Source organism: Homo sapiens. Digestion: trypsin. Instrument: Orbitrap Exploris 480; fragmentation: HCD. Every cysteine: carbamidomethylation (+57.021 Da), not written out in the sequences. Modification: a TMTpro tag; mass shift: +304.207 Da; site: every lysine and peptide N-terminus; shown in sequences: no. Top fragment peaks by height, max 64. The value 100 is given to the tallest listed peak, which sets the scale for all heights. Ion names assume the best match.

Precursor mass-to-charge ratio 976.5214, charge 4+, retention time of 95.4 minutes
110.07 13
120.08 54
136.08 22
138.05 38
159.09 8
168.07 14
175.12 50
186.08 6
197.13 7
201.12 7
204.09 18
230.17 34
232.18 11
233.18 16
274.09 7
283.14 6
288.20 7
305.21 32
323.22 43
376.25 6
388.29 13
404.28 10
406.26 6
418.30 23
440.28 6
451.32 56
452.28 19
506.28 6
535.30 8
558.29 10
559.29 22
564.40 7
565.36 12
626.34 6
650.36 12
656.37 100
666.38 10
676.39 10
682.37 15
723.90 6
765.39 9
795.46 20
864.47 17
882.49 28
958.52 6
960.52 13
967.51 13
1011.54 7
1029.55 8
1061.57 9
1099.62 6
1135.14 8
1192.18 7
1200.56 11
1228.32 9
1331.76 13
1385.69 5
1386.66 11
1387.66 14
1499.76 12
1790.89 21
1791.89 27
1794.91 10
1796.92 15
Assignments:
| m/z | ion |
|---|---|
| 656.37 | y6 |
| 120.08 | immonium F |
| 175.12 | y1 |
| 305.21 | intact tag |
| 882.49 | b5 |
| 795.46 | b4 |
| 864.47 | b5-H2O |
| 682.37 | b3 |
| 960.52 | p-CH4SO++++ |
| 1331.76 | y9 |
| 666.38 | y9++ |
| 676.39 | internal KN(deam)Q |
| 535.30 | b2 |
| 1029.55 | b6 |
| 1135.14 | y15++ |
| 1011.54 | b6-H2O |
| 406.26 | b1 |
| 723.90 | y10++ |
| 1099.62 | y14++ |
Peptide candidates:
1) TEFLSFM(ox)N(deam)TELAAFTKN(deam)QKDPGVLDR: 65%
2) TEFLSFM(ox)NTELAAFTKN(deam)QKDPGVLDR selected as M+1: 10%
3) another sequence or form: 25%
Observed mass: 3902.056 Da